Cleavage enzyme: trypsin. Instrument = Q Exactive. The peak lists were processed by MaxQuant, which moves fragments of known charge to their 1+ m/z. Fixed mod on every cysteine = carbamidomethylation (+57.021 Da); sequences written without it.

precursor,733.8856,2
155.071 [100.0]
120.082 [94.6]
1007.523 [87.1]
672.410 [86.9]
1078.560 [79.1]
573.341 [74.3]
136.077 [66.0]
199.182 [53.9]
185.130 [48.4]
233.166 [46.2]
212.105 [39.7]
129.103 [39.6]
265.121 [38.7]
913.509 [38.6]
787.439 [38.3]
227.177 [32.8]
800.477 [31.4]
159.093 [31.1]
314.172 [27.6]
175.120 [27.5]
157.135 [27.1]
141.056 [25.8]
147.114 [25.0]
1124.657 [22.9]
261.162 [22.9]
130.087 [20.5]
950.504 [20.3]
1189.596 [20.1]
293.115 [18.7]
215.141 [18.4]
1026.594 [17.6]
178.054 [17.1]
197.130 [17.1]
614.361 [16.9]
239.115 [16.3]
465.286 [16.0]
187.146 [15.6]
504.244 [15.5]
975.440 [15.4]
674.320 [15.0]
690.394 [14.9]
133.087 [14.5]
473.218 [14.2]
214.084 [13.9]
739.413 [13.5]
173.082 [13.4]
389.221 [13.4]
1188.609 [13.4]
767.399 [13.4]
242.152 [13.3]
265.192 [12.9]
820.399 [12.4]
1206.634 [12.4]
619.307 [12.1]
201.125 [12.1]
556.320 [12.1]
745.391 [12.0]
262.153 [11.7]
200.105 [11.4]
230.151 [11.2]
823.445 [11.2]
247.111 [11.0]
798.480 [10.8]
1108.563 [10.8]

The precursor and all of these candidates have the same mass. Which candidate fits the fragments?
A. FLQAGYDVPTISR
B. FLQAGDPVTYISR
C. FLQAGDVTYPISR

Result: A, FLQAGYDVPTISR. b and y ions matched: 10 for A, 8 for B and 8 for C.

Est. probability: 99%
Interpreted peaks:
175.120: y1
262.153: y2
573.341: y5
672.410: y6
787.439: y7
950.504: y8
1007.523: y9
1078.560: y10
261.162: b2
389.221: b3
1189.596: y11-NH3
1188.609: b11-NH3
233.166: a2
187.146: int. TI-CO
197.130: int. VP
200.105: int. QA
201.125: int. IS
215.141: int. TI
242.152: int. LQ
120.082: immonium F
136.077: immonium Y